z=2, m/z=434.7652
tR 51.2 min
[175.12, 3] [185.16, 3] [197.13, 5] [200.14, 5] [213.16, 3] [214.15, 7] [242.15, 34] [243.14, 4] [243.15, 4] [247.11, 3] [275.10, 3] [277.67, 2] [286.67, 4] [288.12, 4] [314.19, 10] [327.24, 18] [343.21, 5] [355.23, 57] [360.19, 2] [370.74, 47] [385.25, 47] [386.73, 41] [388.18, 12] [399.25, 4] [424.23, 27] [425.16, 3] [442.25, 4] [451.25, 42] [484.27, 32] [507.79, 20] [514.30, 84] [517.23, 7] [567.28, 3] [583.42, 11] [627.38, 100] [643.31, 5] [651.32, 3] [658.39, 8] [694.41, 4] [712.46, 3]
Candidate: AGIIEPIR
Assignment confidence: 99%
PTMs: none
Elemental formula: C39H69N11O11
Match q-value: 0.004
Precursor neutral mass: 867.516 Da
Peak labels:
y1 175.12
a3 214.15
b3 242.15
y5++ 314.19
a4 327.24
b4 355.23
y6++ 370.74
y3 385.25
y7++ 399.25
b5 484.27
y4 514.30
y5 627.38
b7 694.41

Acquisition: The sample was digested using trypsin. Acquisition: CID on LTQ Orbitrap Velos.